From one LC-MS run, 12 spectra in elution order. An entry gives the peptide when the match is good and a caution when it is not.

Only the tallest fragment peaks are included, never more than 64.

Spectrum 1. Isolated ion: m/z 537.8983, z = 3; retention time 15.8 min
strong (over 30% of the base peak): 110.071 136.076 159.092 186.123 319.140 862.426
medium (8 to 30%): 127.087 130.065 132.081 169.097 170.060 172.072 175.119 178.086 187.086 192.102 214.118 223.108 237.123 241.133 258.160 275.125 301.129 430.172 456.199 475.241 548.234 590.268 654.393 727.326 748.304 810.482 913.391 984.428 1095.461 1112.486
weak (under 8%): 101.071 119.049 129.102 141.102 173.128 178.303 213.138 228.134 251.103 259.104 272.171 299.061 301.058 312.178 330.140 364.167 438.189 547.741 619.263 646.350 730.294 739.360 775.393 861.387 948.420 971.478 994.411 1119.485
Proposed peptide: YSGNAGNSLEYHHY (0.99)
Fragment ions:
m/z 110.07: immonium H
m/z 136.08: immonium Y
m/z 223.11: a2
m/z 251.10: b2
m/z 259.10: internal SGN
m/z 301.13: y2-H2O
m/z 319.14: y2
m/z 330.14: internal SGNA
m/z 430.17: internal EYH
m/z 438.19: y3-H2O
m/z 456.20: y3
m/z 619.26: y4
m/z 730.29: y5-H2O
m/z 748.30: y5
m/z 861.39: y6
m/z 948.42: y7
m/z 1119.49: y9

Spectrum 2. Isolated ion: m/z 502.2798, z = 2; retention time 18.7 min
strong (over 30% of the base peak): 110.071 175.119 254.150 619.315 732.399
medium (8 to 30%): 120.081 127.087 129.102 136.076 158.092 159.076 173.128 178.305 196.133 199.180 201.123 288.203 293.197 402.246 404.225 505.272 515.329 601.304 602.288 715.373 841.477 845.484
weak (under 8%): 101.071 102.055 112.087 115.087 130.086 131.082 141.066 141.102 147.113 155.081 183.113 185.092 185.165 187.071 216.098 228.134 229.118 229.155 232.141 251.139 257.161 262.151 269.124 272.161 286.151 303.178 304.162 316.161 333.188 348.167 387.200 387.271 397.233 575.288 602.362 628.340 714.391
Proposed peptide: ASIINTATGR (0.99)
Fragment ions:
m/z 112.09: immonium R-NH3
m/z 131.08: a2
m/z 141.07: b2-H2O
m/z 158.09: y1-NH3
m/z 159.08: b2
m/z 173.13: internal SI-CO
m/z 175.12: y1
m/z 183.11: internal SI-H2O
m/z 201.12: internal SI
m/z 216.10: internal NT
m/z 228.13: internal IN
m/z 232.14: y2
m/z 254.15: b3-H2O
m/z 272.16: b3
m/z 316.16: y3-NH3
m/z 333.19: y3
m/z 387.20: y4-NH3
m/z 404.23: y4
m/z 505.27: y5
m/z 601.30: y6-H2O
m/z 602.29: y6-NH3
m/z 619.32: y6
m/z 714.39: y7-H2O
m/z 715.37: y7-NH3
m/z 732.40: y7
m/z 845.48: y8

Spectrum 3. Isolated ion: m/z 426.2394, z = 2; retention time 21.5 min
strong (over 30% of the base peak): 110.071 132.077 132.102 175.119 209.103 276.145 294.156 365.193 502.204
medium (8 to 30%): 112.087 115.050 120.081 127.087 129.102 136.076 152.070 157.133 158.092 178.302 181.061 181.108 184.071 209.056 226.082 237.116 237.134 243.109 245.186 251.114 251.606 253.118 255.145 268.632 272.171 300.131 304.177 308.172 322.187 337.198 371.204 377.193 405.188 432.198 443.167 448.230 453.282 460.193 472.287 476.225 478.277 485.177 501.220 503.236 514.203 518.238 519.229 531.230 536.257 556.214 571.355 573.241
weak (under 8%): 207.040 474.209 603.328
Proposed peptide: NQGVHALL (0.85)
Fragment ions:
m/z 110.07: immonium H
m/z 132.10: y1
m/z 226.08: b2-NH3
m/z 243.11: b2
m/z 245.19: y2
m/z 268.63: b5²⁺
m/z 294.16: internal GVH
m/z 300.13: b3
m/z 308.17: internal VHA
m/z 322.19: internal HAL
m/z 365.19: internal GVHA
m/z 453.28: y4
m/z 519.23: b5-NH3
m/z 536.26: b5

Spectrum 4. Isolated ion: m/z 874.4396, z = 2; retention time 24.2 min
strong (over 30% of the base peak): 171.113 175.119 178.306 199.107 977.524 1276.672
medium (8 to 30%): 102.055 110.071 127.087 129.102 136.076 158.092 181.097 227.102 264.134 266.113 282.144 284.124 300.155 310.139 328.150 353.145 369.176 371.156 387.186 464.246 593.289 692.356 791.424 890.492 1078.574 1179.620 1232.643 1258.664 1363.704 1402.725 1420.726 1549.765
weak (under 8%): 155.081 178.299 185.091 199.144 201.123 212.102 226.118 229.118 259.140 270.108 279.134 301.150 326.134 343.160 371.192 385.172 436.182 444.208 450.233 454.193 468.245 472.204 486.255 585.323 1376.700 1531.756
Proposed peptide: TPEGSPTTSVVVETSTR (0.99)
Fragment ions:
m/z 102.06: immonium E
m/z 158.09: y1-NH3
m/z 171.11: a2
m/z 175.12: y1
m/z 181.10: b2-H2O
m/z 185.09: internal SP
m/z 199.11: b2
m/z 199.14: internal VV
m/z 201.12: internal VE-CO
m/z 227.10: internal PE
m/z 229.12: internal VE
m/z 259.14: y2-NH3
m/z 266.11: internal PEG-H2O
m/z 284.12: internal PEG
m/z 300.16: a3
m/z 310.14: b3-H2O
m/z 328.15: b3
m/z 343.16: internal GSPT
m/z 371.16: internal PEGS
m/z 385.17: b4
m/z 387.19: internal SPTT
m/z 444.21: a5
m/z 454.19: b5-H2O
m/z 464.25: y4
m/z 472.20: b5
m/z 486.26: internal PTTSV
m/z 585.32: internal PTTSVV
m/z 593.29: y5
m/z 692.36: y6
m/z 791.42: y7
m/z 890.49: y8
m/z 977.52: y9
m/z 1078.57: y10
m/z 1179.62: y11
m/z 1258.66: y12-H2O
m/z 1276.67: y12
m/z 1363.70: y13
m/z 1402.73: y14-H2O
m/z 1420.73: y14
m/z 1531.76: y15-H2O
m/z 1549.77: y15

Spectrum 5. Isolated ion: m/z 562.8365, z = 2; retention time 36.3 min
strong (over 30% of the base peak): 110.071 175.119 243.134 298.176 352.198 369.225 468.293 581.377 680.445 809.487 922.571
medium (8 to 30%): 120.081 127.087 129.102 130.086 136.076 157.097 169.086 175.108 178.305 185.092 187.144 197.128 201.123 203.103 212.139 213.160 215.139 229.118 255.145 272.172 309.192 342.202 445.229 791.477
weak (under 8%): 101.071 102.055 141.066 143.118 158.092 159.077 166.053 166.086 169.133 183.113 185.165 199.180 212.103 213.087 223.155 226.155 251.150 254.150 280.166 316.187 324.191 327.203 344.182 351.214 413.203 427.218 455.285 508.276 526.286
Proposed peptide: TTIEVLVPPR (0.99)
Fragment ions:
m/z 102.06: immonium E
m/z 158.09: y1-NH3
m/z 169.13: internal VP-CO
m/z 175.11: a2
m/z 175.12: y1
m/z 185.09: b2-H2O
m/z 185.17: internal VL-CO
m/z 187.14: internal TI-CO
m/z 197.13: internal VP
m/z 201.12: internal EV-CO
m/z 203.10: b2
m/z 213.16: internal VL
m/z 215.14: internal TI
m/z 229.12: internal EV
m/z 243.13: internal IE
m/z 255.15: y2-NH3
m/z 272.17: y2
m/z 298.18: b3-H2O
m/z 316.19: b3
m/z 324.19: internal IEV-H2O
m/z 342.20: internal IEV
m/z 344.18: internal TIE
m/z 351.21: y3-H2O
m/z 352.20: y3-NH3
m/z 369.23: y3
m/z 427.22: b4-H2O
m/z 445.23: b4
m/z 455.29: internal IEVL
m/z 468.29: y4
m/z 526.29: b5-H2O
m/z 581.38: y5
m/z 680.45: y6
m/z 791.48: y7-H2O
m/z 809.49: y7
m/z 922.57: y8

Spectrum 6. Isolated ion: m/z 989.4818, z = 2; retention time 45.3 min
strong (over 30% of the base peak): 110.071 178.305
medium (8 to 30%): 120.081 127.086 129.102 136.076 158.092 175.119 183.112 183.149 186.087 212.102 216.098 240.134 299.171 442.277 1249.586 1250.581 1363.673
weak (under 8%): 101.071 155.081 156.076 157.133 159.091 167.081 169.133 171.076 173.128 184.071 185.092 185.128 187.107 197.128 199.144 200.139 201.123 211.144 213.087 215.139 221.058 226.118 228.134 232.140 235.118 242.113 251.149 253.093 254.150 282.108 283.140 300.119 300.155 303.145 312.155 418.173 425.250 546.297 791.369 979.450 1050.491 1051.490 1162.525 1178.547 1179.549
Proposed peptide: NALDTTLAQATSGM[Dioxidation]EPIGR (0.85)
Fragment ions:
m/z 101.07: immonium Q
m/z 158.09: a2
m/z 175.12: y1
m/z 186.09: b2
m/z 232.14: y2
m/z 299.17: b3
m/z 300.16: internal ALD
m/z 425.25: y4-NH3
m/z 442.28: y4
m/z 791.37: y7
m/z 979.45: y9
m/z 1050.49: y10
m/z 1051.49: y10+i
m/z 1178.55: y11
m/z 1179.55: y11+i
m/z 1249.59: y12
m/z 1250.58: y12+i

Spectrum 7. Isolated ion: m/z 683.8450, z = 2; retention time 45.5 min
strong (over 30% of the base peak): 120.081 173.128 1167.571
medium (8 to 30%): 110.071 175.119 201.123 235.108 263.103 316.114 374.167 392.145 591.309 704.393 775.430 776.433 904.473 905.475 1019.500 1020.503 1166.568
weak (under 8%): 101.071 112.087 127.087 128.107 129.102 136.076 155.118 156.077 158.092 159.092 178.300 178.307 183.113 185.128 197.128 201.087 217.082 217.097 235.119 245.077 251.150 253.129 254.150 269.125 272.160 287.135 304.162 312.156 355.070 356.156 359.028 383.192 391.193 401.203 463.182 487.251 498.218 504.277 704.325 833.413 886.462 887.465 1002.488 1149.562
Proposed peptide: TVFDEAISISER (0.99)
Fragment ions:
m/z 112.09: immonium R-NH3
m/z 120.08: immonium F
m/z 158.09: y1-NH3
m/z 173.13: a2
m/z 175.12: y1
m/z 183.11: b2-H2O
m/z 185.13: internal AI
m/z 201.09: internal EA
m/z 201.12: b2
m/z 217.08: internal SE
m/z 235.11: internal FD-CO
m/z 245.08: internal DE
m/z 254.15: internal AIS-H2O
m/z 263.10: internal FD
m/z 272.16: internal AIS
m/z 287.14: y2-NH3
m/z 304.16: y2
m/z 316.11: internal DEA
m/z 374.17: y3-NH3
m/z 391.19: y3
m/z 392.15: internal FDE
m/z 401.20: internal EAIS
m/z 463.18: internal FDEA
m/z 487.25: y4-NH3
m/z 504.28: y4
m/z 591.31: y5
m/z 704.39: y6
m/z 775.43: y7
m/z 886.46: y8-H2O
m/z 904.47: y8
m/z 1019.50: y9
m/z 1166.57: y10

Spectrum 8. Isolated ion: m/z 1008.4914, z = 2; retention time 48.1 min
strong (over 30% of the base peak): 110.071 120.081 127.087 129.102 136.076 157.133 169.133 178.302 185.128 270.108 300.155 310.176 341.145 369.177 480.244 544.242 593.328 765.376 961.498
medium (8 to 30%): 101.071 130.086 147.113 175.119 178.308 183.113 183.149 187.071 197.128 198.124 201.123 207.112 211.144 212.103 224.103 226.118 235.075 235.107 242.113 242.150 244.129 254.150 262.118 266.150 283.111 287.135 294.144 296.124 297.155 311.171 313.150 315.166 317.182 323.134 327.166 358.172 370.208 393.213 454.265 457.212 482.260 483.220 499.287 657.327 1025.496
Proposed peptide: unidentified

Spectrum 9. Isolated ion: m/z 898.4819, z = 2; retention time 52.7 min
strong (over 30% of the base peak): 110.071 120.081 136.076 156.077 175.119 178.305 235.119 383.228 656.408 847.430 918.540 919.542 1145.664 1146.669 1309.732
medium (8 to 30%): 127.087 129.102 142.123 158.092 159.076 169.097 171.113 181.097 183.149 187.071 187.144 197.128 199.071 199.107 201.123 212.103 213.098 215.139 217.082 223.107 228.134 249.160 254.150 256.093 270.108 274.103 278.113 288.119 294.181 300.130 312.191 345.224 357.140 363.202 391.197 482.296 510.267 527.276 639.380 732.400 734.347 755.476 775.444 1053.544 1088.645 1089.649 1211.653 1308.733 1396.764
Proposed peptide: ITGESYGGIYVPTLAVR (0.99)
Fragment ions:
m/z 136.08: immonium Y
m/z 158.09: y1-NH3
m/z 175.12: y1
m/z 187.14: a2
m/z 197.13: b2-H2O
m/z 215.14: b2
m/z 228.13: internal GGI
m/z 254.15: b3-H2O
m/z 256.09: internal GES-H2O
m/z 270.11: internal TGE-H2O
m/z 274.10: internal GES
m/z 278.11: internal YGG
m/z 288.12: internal TGE
m/z 294.18: internal PTL-H2O
m/z 312.19: internal PTL
m/z 345.22: y3
m/z 383.23: internal PTLA
m/z 391.20: internal YGGI
m/z 482.30: internal PTLAV
m/z 639.38: y6-NH3
m/z 656.41: y6
m/z 755.48: y7
m/z 918.54: y8
m/z 919.54: y8+i
m/z 1088.65: y10
m/z 1145.66: y11
m/z 1308.73: y12

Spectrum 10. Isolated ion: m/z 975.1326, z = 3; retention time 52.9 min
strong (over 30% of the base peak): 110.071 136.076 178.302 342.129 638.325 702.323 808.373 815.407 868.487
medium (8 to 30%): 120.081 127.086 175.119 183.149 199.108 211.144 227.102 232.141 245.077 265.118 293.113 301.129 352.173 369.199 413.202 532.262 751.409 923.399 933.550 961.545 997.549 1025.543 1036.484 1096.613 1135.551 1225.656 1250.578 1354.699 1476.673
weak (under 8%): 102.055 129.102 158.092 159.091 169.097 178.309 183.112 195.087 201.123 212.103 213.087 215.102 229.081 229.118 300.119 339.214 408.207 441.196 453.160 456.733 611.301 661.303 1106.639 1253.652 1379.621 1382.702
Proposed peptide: M[Oxidation]VRPSDLPIYEEPEDVLDFEYHGR selected as M+1 (0.90)
Fragment ions:
m/z 102.06: immonium E
m/z 110.07: immonium H
m/z 120.08: immonium F
m/z 136.08: immonium Y
m/z 158.09: y1-NH3
m/z 175.12: y1
m/z 183.11: b2-CH4SO
m/z 183.15: internal LP-CO
m/z 195.09: internal HG
m/z 199.11: internal EP-CO
m/z 201.12: internal DL-CO
m/z 211.14: internal LP
m/z 215.10: internal DV
m/z 227.10: internal EP
m/z 229.12: internal DL
m/z 232.14: y2
m/z 245.08: internal ED
m/z 265.12: internal YE-CO
m/z 293.11: internal YE
m/z 300.12: internal PSD
m/z 301.13: internal YH
m/z 339.21: b3-CH4SO
m/z 342.13: internal PED
m/z 352.17: y3-NH3
m/z 369.20: y3
m/z 408.21: b7²⁺
m/z 413.20: internal PSDL
m/z 441.20: internal PEDV
m/z 456.73: b8²⁺
m/z 532.26: y4
m/z 638.33: b6-CH4SO
m/z 661.30: y5
m/z 702.32: b6
m/z 751.41: b7-CH4SO
m/z 808.37: y6
m/z 815.41: b7
m/z 923.40: y7
m/z 961.55: b9-CH4SO
m/z 997.55: a9
m/z 1025.54: b9
m/z 1036.48: y8
m/z 1135.55: y9
m/z 1250.58: y10
m/z 1253.65: b11-CH4SO
m/z 1379.62: y11
m/z 1382.70: b12-CH4SO
m/z 1476.67: y12

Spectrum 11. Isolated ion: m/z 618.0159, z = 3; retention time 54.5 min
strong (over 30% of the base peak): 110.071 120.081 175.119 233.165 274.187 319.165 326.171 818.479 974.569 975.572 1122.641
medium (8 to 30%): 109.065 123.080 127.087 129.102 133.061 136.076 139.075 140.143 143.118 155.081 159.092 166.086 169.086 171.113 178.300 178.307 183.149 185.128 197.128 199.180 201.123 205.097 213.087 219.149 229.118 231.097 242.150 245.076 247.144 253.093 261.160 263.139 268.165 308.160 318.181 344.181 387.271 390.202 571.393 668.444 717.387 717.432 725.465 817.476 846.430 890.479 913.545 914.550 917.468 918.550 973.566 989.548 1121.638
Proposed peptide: GTGGVQDLPISTGPGLIIR selected as M+1 (0.75)
Fragment ions:
m/z 175.12: y1
m/z 571.39: y5
m/z 668.44: y6
m/z 725.47: y7
m/z 818.48: y16²⁺
m/z 913.55: y9
m/z 914.55: y9+i

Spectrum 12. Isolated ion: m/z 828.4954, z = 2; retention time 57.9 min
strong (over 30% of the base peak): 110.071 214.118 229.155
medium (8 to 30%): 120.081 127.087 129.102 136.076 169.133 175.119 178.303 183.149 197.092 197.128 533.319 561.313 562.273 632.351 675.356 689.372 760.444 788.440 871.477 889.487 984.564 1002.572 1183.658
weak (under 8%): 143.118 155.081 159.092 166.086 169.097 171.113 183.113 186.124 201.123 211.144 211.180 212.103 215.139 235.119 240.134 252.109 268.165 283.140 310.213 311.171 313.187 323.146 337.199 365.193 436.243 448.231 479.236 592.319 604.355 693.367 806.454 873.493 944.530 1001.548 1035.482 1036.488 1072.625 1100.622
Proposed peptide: VNVPVIGGHAGVTIIPL (0.90)
Fragment ions:
m/z 110.07: immonium H
m/z 186.12: a2
m/z 197.09: b2-NH3
m/z 211.14: y2-H2O
m/z 214.12: b2
m/z 229.16: y2
m/z 252.11: internal GGH
m/z 310.21: internal PVI
m/z 311.17: internal NVP
m/z 313.19: b3
m/z 323.15: internal GGHA
m/z 365.19: internal IGGH
m/z 561.31: internal PVIGGH
m/z 873.49: b9
m/z 944.53: b10
m/z 1001.55: b11
m/z 1072.63: a12
m/z 1100.62: b12
m/z 1183.66: b13-H2O

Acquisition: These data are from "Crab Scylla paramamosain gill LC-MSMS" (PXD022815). In terms of species, the sample is from Scylla paramamosain. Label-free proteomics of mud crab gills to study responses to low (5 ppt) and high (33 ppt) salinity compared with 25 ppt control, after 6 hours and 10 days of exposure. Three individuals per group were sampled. The proteins underwent trypsin digestion. These are HCD spectra acquired on Orbitrap Fusion Lumos.